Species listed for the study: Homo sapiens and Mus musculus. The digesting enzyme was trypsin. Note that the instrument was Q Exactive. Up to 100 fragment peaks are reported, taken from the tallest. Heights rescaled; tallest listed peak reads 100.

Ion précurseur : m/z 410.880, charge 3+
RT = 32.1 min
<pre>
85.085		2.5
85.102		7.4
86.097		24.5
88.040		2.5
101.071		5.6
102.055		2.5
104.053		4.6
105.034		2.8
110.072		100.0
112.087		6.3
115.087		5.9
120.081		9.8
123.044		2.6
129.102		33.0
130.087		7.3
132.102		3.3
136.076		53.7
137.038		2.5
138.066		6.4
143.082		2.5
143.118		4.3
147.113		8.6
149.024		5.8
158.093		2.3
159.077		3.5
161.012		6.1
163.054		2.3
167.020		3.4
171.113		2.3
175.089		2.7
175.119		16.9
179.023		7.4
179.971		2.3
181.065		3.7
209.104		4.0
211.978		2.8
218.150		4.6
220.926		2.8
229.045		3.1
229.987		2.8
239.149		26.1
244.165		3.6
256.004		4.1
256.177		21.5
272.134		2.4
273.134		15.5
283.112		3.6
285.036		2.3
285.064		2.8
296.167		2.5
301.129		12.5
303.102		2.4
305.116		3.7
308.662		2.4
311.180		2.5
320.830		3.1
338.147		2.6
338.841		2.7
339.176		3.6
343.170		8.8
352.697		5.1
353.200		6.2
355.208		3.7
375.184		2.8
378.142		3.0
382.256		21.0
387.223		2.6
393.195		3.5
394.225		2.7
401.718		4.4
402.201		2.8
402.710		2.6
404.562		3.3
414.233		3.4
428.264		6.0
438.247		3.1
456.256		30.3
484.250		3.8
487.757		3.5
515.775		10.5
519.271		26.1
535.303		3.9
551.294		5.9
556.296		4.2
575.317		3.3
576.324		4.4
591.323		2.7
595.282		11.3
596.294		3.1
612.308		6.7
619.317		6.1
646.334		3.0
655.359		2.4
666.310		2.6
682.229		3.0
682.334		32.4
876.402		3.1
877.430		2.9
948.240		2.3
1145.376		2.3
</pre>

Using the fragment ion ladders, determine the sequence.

With a charge of 3+, the precursor at m/z 410.880 amounts to 1229.618 Da as a neutral molecule.

The y-ion series, read from the C-terminus, with a start of 19.018 (water plus a proton):
y1 147.113: +128.095 = K
y2 218.150: +71.037 = A
y3 355.208: +137.058 = H
y4 484.250: +129.042 = E
y5 612.308: +128.058 = Q
From the last y ion to the whole peptide (MH+): 618.32 = a gap (residues unknown)

b ladder from the N-terminus, baseline proton = 1.007:
b2 272.134: +271.127 = a gap that could be D + R
b3 343.170: +71.036 = A
b4 456.256: +113.086 = L/I
b5 619.317: +163.061 = Y

These steps get as far as [gap 271.127]ALYQEHAK, leaving the gaps open. I and L are not distinguished.

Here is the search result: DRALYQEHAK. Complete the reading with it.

271.127: DR, 271.128 by calculation
Whole peptide: calculated 1229.615 Da, measured 1229.618.

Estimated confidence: 99%
Fragment matches: H immonium 110.072; Y immonium 136.076; y1-H2O 129.102; b4 456.256; L/I immonium 86.097; y5-NH3 595.282; b3 343.170; y1 147.113; y1-NH3 130.087; y5 612.308; R-NH3 immonium 112.087; b5 619.317; a4 428.264; Q immonium 101.071; y2 218.150; y4 484.250; y3 355.208; b4-H2O 438.247; a5 591.323; internal-EHA 338.147; a1 88.040; E immonium 102.055; b2 272.134